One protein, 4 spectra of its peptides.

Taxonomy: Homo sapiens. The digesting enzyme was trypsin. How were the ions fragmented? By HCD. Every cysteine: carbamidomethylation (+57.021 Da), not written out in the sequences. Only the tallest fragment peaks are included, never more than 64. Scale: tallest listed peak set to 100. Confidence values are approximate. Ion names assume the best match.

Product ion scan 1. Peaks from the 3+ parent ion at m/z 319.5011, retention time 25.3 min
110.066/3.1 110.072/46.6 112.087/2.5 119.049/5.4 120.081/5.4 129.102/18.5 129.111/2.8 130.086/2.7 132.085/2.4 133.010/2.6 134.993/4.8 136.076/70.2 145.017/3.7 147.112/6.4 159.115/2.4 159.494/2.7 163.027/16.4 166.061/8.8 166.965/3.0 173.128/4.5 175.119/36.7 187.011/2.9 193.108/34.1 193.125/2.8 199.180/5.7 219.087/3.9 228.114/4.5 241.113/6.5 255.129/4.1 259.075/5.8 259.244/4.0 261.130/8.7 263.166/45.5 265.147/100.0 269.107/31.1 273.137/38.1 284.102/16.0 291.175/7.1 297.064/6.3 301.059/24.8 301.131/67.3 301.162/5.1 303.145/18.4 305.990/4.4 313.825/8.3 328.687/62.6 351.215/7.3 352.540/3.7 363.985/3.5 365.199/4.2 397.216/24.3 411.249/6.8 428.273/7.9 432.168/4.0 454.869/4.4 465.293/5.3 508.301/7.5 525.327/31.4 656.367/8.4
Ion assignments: 175.119 [y1], 428.273 [y3], 525.327 [y4], 263.166 [y4++], 656.367 [y5], 328.687 [y5++], 397.216 [y6++], 265.147 [y6+++], 301.131 [b2], 432.168 [b3], 411.249 [y3-NH3], 508.301 [y4-NH3], 273.137 [a2], 313.825 [prec-NH3+++], 241.113 [int(HM-CO)], 269.107 [int(HM)], 351.215 [int(PPR)], 110.072 [imm. H], 112.087 [imm. R-NH3], 136.076 [imm. Y]
Assignment: YHMPPRR (firm, 98%)

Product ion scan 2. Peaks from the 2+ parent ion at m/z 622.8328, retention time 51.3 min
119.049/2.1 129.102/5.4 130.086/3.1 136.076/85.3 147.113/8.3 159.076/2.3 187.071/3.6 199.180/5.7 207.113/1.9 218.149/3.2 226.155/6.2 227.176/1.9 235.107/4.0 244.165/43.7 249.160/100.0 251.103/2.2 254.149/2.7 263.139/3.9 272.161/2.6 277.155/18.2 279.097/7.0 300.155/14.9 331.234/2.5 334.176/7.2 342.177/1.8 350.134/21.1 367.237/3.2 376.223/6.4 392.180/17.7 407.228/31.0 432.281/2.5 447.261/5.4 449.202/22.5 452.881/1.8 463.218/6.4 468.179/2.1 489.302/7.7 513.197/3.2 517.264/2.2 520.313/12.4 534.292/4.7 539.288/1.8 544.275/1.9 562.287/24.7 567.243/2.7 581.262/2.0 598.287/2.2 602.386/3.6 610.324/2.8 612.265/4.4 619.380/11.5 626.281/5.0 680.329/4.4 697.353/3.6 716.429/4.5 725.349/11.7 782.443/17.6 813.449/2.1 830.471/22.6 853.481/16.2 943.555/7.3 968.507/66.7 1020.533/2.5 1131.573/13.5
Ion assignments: 147.113 [y1], 244.165 [y2], 407.228 [y3], 520.313 [y4], 619.380 [y5], 782.443 [y6], 853.481 [y7], 968.507 [y8], 1131.573 [y9], 277.155 [b2], 392.180 [b3], 463.218 [b4], 626.281 [b5], 725.349 [b6], 129.102 [y1-H2O], 130.086 [y1-NH3], 226.155 [y2-H2O], 249.160 [a2], 598.287 [a5], 697.353 [a6], 159.076 [int(DA-CO)], 187.071 [int(DA)], 207.113 [int(AY-CO)], 235.107 [int(AY)], 251.103 [int(YD-CO)], 263.139 [int(YV)], 279.097 [int(YD)], 334.176 [int(AYV)], 350.134 [int(YDA)], 376.223 [int(YVL)], 447.261 [int(AYVL)], 449.202 [int(DAYV)], 513.197 [int(YDAY)], 539.288 [int(YVLY)], 136.076 [imm. Y]
Assignment: LYDAYVLYPK (firm, 99%)

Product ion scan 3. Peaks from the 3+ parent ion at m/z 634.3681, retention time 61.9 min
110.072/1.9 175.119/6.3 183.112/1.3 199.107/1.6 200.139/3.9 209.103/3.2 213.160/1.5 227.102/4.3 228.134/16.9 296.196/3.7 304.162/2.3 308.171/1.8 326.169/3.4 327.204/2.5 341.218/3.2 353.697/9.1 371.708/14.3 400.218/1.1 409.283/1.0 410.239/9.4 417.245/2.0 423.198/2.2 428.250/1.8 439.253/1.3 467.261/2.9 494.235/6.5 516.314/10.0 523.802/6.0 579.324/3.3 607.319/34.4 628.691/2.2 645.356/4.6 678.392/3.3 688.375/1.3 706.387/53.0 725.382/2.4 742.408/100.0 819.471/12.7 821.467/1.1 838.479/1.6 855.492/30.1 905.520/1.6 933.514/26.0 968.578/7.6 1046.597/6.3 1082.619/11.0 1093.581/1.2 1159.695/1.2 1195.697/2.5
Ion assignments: 175.119 [y1], 304.162 [y2], 417.245 [y3], 516.314 [y4], 645.356 [y5], 742.408 [y6], 371.708 [y6++], 855.492 [y7], 428.250 [y7++], 968.578 [y8], 1082.619 [y9], 1195.697 [y10], 209.103 [b2], 308.171 [b3], 423.198 [b4], 494.235 [b5], 607.319 [b6], 706.387 [b7], 353.697 [b7++], 819.471 [b8], 410.239 [b8++], 933.514 [b9], 467.261 [b9++], 1046.597 [b10], 523.802 [b10++], 400.218 [y3-NH3], 725.382 [y6-NH3], 688.375 [b7-H2O], 579.324 [a6], 678.392 [a7], 905.520 [a9], 628.691 [prec-NH3+++], 199.107 [int(PE-CO)], 200.139 [int(LN-CO)], 213.160 [int(LV)], 227.102 [int(PE)], 228.134 [int(LN)], 326.169 [int(PEV)], 327.204 [int(VLN)], 341.218 [int(LNI)], 439.253 [int(LPEV)], 110.072 [imm. H]
Assignment: HAVDALVLNILPEVLER (firm, 99%)

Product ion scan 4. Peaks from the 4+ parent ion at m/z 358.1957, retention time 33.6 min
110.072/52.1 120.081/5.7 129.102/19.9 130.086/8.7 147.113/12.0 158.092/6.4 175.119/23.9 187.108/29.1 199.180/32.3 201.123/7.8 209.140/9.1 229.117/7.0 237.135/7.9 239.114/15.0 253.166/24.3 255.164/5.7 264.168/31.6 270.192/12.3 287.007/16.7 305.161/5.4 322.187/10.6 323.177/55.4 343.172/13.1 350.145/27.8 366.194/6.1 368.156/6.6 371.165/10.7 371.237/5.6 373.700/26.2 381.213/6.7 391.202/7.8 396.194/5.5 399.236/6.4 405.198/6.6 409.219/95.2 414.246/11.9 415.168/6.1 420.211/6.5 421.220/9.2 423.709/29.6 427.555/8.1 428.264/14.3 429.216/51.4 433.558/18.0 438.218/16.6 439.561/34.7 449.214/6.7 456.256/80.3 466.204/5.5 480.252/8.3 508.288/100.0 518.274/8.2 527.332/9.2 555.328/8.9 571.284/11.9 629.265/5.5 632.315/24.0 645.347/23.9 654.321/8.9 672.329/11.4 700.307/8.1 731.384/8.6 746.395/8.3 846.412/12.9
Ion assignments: 175.119 [y1], 322.187 [y2], 409.219 [y3], 508.288 [y4], 645.347 [y5], 323.177 [y5++], 746.395 [y6], 373.700 [y6++], 438.218 [y7++], 439.561 [y11+++], 270.192 [b2], 399.236 [b3], 456.256 [b4], 555.328 [b5], 158.092 [y1-NH3], 305.161 [y2-NH3], 429.216 [y7-H2O++], 253.166 [b2-NH3], 371.237 [a3], 428.264 [a4], 527.332 [a5], 187.108 [int(VS)], 201.123 [int(VE-CO)], 209.140 [int(HV-CO)], 229.117 [int(VE)], 237.135 [int(HV)], 239.114 [int(TH)], 343.172 [int(REG)], 350.145 [int(ETH-H2O)], 368.156 [int(ETH)], 110.072 [imm. H], 120.081 [imm. F]
Assignment: IREGVETHVSFR (firm, 99%)

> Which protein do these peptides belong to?
Interleukin-1 receptor-like 2 (IL1RL2, Q9HB29).

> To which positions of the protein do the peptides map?
IREGVETHVSFR (280-291), LYDAYVLYPK (382-391), HAVDALVLNILPEVLER (399-415), YHMPPRR (534-540).

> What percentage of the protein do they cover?
Coverage 8% (46/575 residues).